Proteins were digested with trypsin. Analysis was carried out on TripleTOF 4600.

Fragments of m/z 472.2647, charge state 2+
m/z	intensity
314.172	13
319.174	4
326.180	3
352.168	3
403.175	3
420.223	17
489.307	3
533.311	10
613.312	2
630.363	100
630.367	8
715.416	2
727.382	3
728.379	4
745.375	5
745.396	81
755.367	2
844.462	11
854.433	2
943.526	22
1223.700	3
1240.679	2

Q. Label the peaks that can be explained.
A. 314.172 -> b3, 319.174 -> y3, 420.223 -> y4, 533.311 -> y5, 630.363 -> y6, 727.382 -> y7-H2O, 745.375 -> y7, 844.462 -> y8, 943.526 -> precursor

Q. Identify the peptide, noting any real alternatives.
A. VVDPLTGSR
Certainty: 99%